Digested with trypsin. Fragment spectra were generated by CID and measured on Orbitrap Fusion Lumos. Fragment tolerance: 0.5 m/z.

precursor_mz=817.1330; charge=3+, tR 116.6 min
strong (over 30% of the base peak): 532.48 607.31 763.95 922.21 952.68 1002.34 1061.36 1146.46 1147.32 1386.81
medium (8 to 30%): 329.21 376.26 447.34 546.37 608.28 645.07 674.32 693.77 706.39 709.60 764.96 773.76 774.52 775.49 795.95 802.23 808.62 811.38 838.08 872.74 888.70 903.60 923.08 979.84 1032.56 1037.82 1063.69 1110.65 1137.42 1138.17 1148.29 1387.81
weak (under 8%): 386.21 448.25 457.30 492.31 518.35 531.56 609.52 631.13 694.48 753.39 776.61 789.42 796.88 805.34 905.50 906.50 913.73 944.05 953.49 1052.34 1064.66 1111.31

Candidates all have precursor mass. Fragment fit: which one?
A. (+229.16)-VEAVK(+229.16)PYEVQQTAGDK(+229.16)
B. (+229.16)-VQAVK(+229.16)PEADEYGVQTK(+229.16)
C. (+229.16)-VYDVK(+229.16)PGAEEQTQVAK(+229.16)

C: (+229.16)-VYDVK(+229.16)PGAEEQTQVAK(+229.16).

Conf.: very strong, 99%
Assignments:
- b1, 329.21
- y1, 376.26
- y2, 447.34
- y2 isotope, 448.25
- b2, 492.31
- b5^2, 532.48
- y3, 546.37
- b3, 607.31
- b3 isotope, 608.28
- b8^2, 645.07
- y4, 674.32
- y11^2, 693.77
- b4, 706.39
- b9^2, 709.60
- b10^2, 773.76
- y5, 775.49
- y5 isotope, 776.61
- p-H2O^3, 811.38
- b11^2, 838.08
- y12^2, 872.74
- b12^2, 888.70
- y6, 903.60
- y13^2, 922.21
- b13^2, 952.68
- y14^2, 979.84
- b14^2, 1002.34
- y7, 1032.56
- b15^2, 1037.82
- y15^2, 1061.36
- b5, 1063.69
- b5 isotope, 1064.66
- y11, 1386.81
- y11 isotope, 1387.81